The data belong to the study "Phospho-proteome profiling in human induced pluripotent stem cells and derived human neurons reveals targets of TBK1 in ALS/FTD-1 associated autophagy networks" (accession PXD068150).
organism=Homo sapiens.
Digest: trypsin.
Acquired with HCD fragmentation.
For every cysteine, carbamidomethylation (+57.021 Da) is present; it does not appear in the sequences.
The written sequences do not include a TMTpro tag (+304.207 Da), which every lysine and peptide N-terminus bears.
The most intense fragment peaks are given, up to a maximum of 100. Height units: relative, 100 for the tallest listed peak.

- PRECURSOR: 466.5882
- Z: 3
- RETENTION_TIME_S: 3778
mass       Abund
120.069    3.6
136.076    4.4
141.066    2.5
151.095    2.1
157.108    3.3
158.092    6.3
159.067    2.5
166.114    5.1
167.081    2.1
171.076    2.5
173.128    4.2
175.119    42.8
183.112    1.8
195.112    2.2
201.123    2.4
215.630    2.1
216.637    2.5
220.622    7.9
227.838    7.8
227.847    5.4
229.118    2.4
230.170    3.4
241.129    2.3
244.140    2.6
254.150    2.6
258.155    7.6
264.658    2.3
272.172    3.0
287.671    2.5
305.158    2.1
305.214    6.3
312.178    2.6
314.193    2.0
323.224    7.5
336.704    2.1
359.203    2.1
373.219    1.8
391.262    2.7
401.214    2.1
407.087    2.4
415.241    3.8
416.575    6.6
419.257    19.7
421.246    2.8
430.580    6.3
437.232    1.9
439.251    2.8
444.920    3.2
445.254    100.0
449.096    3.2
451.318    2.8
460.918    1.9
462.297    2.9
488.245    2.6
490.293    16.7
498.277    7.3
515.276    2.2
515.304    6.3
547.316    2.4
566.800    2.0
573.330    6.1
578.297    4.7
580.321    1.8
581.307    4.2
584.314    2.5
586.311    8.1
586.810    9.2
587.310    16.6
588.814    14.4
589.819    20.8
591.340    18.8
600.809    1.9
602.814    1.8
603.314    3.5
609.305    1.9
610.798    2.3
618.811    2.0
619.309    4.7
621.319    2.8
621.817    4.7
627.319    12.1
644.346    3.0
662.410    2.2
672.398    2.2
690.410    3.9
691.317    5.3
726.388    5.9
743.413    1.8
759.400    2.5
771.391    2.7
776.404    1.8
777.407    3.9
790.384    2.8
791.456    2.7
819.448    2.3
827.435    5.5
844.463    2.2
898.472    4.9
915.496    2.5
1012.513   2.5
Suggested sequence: NATVEM(ox)TRR (confidence 0.99)
Mods: oxidation on M6
Protein: Mothers against decapentaplegic homolog 2 (SMAD2, Q15796)
Protein positions: 322-330
Taxon: Homo sapiens
Measured neutral mass: 1396.743 Da
Residues the ladder does not order: none
Ions assigned: 175.12 y1+ | 166.11 y2++ | 216.64 y3++ | 419.26 b1+ | 490.29 b2+ | 591.34 b3+ | 690.41 b4+ | 819.45 b5+ | 157.11 y1-H2O+ | 158.09 y1-NH3+ | 314.19 y2-NH3+ | 415.24 y3-NH3+ | 515.30 y4-CH4SO+ | 644.35 y5-CH4SO+ | 691.32 y5-NH3+ | 743.41 y6-CH4SO+ | 790.38 y6-NH3+ | 844.46 y7-CH4SO+ | 915.50 y8-CH4SO+ | 573.33 b3-H2O+ | 672.40 b4-H2O+ | 603.31 b8-H2O++ | 391.26 a1+ | 462.30 a2+ | 662.41 a4+ | 791.46 a5+ | 445.25 prec-CH4SO+++ | 305.21 cleaved tag